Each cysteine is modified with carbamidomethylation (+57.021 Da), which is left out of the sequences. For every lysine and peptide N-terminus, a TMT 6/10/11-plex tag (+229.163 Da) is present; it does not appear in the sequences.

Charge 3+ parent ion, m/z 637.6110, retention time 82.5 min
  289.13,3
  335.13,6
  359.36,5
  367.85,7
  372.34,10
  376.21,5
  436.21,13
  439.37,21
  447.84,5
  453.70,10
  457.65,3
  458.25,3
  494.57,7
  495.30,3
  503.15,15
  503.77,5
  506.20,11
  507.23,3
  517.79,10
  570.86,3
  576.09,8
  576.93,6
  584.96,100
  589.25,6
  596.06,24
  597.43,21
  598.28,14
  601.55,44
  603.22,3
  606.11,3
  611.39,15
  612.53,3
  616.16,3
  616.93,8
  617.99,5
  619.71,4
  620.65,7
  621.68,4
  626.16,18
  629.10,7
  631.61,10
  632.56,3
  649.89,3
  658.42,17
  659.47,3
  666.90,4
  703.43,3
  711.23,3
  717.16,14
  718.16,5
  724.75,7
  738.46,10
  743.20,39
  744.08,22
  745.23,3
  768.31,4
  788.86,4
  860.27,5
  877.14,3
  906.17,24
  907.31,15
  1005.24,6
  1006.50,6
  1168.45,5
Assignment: FEPNCQYFCTCR (prob. 99%)
Modifications: only the fixed ones; Error: -0.0 ppm; Bond coverage: 9 of 11; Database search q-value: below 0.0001; Organism: Mus musculus
Interpreted peaks:
335.13 y2 +CR
436.21 y3 +T
596.06 y4 +C
743.20 y5 +F
372.34 y5^2
906.17 y6 +Y
453.70 y6^2
517.79 y7^2 +Q
597.43 y8^2 +C
703.43 y10^2 +PN
506.20 b2 +FE
603.22 b3 +P
717.16 b4 +N
1005.24 b6 +CQ
503.15 b6^2
1168.45 b7 +Y
584.96 b7^2
658.42 b8^2 +F
738.46 b9^2 +C
788.86 b10^2 +T
631.61 parent-H2O^3
507.23 b2+i
718.16 b4+i
744.08 y5+i
907.31 y6+i

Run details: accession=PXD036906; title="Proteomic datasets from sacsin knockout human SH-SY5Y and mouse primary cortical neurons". Sample: Mus musculus. The proteins were cleaved with trypsin. MS/MS fragmentation: CID. Fragments were measured at unit resolution, so match them within 0.5 m/z.